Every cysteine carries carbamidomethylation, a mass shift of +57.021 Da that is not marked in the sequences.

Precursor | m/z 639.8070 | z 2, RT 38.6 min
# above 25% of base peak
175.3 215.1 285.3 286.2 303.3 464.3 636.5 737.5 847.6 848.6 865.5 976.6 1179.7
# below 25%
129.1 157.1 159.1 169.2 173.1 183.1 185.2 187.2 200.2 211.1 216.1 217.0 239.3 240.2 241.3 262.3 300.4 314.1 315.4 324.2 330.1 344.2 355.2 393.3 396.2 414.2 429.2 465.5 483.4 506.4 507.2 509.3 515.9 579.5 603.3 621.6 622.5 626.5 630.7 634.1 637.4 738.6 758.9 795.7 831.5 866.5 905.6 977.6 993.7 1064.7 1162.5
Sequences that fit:
1. VDAQQTGDAFAR	firm
Chemical formula: C53H83N17O20
Monoisotopic mass: 1277.6000 Da
Precursor error: -0.5 ppm
Explained intensity: 61%
Bonds covered: 10 of 11
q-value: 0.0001
Species: Deinococcus radiodurans
Ions assigned: 175.3 y1, 187.2 a2, 215.1 b2, 286.2 b3, 393.3 y3, 396.2 b4-H2O, 414.2 b4, 464.3 y4, 465.5 y4 M+1, 579.5 y5, 636.5 y6, 637.4 y6 M+1, 737.5 y7, 738.6 y7 M+1, 847.6 y8-H2O, 848.6 y8-NH3, 865.5 y8, 866.5 y8 M+1, 976.6 y9-NH3, 977.6 y9-NH3 M+1, 993.7 y9, 1064.7 y10, 1179.7 y11

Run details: Enzymatic digestion was performed using trypsin. Peptide fragmentation: HCD. Fragment m/z values are accurate only to about 0.5.